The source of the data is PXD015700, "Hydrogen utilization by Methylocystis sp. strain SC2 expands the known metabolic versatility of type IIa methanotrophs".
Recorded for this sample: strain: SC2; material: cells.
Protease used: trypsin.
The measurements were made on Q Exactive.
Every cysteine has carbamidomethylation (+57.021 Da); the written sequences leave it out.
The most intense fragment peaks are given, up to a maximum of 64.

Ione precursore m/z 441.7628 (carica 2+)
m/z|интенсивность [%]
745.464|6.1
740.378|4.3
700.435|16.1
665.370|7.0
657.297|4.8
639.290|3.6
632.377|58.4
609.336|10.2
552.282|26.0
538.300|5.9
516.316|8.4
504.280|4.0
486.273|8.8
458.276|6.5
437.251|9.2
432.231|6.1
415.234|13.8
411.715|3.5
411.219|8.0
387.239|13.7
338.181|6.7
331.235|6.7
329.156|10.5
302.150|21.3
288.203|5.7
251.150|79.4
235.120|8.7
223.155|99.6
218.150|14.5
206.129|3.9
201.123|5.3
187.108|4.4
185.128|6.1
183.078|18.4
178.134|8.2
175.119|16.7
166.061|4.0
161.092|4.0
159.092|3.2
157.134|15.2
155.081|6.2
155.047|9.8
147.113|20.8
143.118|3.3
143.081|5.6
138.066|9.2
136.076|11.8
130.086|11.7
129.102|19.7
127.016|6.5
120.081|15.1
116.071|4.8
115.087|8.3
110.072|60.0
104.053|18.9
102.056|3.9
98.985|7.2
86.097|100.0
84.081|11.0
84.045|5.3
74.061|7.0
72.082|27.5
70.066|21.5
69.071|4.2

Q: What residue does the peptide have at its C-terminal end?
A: K, that is, lysine.

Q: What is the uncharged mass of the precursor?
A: The value is 881.511 Da, the product of (m/z − 1.00728) and 2.

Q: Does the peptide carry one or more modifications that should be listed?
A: None.

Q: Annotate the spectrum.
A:
70.066	imm P
84.081	imm K-NH3
86.097	imm L/I
110.072	imm H
120.081	imm F
129.102	y1-H2O+
130.086	y1-NH3+
147.113	y1+
155.081	internal PG
157.134	internal IA-CO
185.128	internal IA
201.123	y2-NH3+
218.150	y2+
223.155	a2+
251.150	b2+
302.150	internal PGF
331.235	y3+
415.234	internal LPGF
486.273	internal PGFIA
632.377	y6+
745.464	y7+

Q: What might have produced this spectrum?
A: HLPGFIAK, 99%